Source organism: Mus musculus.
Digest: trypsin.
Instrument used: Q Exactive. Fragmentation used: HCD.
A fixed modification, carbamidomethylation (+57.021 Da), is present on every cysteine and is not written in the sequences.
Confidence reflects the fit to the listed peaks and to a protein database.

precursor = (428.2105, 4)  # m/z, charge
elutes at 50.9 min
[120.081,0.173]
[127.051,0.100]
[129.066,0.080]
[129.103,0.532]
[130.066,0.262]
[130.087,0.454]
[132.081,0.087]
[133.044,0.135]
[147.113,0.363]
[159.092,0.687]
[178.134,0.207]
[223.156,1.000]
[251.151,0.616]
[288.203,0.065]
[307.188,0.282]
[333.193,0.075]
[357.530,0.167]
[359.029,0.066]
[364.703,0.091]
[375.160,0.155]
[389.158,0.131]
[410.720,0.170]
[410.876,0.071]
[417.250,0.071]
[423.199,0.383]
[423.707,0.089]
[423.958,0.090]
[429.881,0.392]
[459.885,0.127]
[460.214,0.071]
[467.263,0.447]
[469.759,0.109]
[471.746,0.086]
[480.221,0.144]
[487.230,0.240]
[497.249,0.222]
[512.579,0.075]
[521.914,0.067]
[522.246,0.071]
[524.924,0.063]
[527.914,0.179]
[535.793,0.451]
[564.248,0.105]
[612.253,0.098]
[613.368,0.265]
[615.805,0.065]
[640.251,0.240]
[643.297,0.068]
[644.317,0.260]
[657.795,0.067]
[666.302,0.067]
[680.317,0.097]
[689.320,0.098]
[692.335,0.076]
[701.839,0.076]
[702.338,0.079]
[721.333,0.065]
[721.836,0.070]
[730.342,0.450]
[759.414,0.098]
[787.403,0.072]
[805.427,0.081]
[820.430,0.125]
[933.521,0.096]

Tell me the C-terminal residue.
Lysine, K.

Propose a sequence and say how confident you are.
HIGDGCHLTRETWK - 0.99

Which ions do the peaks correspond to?
147.113 (y1 +K); 333.193 (y2 +W); 820.430 (y6); 410.720 (y6++); 933.521 (y7 +L); 467.263 (y7++); 535.793 (y8++ +H); 357.530 (y8+++); 615.805 (y9++ +C); 410.876 (y9+++); 644.317 (y10++ +G); 429.881 (y10+++); 701.839 (y11++ +D); 730.342 (y12++ +G); 487.230 (y12+++); 524.924 (y13+++ +I); 251.151 (b2 +HI); 423.199 (b4 +GD); 480.221 (b5 +G); 640.251 (b6 +C); 389.158 (b7++ +H); 689.320 (b12++); 459.885 (b12+++); 521.914 (b13+++ +W); 129.103 (y1-H2O); 130.087 (y1-NH3); 721.333 (y12-H2O++); 721.836 (y12-NH3++); 680.317 (b12-H2O++); 223.156 (a2); 612.253 (a6); 423.707 (precursor-H2O++++); 423.958 (precursor-NH3++++); 133.044 (imm C(cam)); 159.092 (imm W); 522.246 (b13+++ iso1); 702.338 (y11++ iso1)

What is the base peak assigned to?
m/z 223.156, ion a2, the first 2 residues (HI), charge 1+, minus CO.

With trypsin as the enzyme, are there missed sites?
1 in total, after R10.

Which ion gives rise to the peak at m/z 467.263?
Identity of m/z 467.263: y7++ - the last 7 residues (LTRETWK), charge 2+.